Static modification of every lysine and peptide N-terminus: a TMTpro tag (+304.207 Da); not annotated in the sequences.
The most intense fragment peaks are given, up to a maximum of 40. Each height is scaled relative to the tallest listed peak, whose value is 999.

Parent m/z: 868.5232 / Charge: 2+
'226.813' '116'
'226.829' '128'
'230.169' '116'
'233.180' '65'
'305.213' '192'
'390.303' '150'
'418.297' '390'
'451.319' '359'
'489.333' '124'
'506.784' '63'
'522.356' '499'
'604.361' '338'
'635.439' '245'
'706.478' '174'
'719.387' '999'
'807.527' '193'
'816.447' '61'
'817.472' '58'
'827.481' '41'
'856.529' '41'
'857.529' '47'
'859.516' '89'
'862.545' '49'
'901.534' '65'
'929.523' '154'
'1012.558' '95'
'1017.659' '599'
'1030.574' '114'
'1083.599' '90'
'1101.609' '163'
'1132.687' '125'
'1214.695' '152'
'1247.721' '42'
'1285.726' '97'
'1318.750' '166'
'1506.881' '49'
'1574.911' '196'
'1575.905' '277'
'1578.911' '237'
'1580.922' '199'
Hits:
1) IADDPLTAIAK, very strong
Mods: only the fixed ones | Mass error: -3.4 ppm | Bonds covered: 10 of 10 | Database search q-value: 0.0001 | Observed mass: 1735.032 Da
Fragment ions: 451.319 is y_1, 522.356 is y_2, 635.439 is y_3, 706.478 is y_4, 807.527 is y_5, 1017.659 is y_7, 1132.687 is y_8, 1247.721 is y_9, 1318.750 is y_10, 418.297 is b_1, 489.333 is b_2, 604.361 is b_3, 719.387 is b_4, 816.447 is b_5, 929.523 is b_6, 1030.574 is b_7, 1101.609 is b_8, 1214.695 is b_9, 1285.726 is b_10, 1012.558 is b_7-H2O, 1083.599 is b_8-H2O, 390.303 is a_1, 901.534 is a_6, 859.516 is precursor-H2O++, 305.213 is cleaved tag

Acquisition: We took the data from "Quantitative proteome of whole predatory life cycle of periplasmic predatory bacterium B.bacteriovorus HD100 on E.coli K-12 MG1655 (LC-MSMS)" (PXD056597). The sample was obtained from Bdellovibrio bacteriovorus HD100. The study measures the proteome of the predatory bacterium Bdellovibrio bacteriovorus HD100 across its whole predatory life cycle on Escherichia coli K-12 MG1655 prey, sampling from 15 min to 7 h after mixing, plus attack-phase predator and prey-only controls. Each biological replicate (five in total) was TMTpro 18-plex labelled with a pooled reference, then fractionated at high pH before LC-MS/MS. Sample conditions: strain: HD100 and K-12 MG1655; material: cell pellet; genotype: wild type; medium: Ca/HEPES buffer. Protease: trypsin. Analysis was carried out on Orbitrap Fusion Lumos.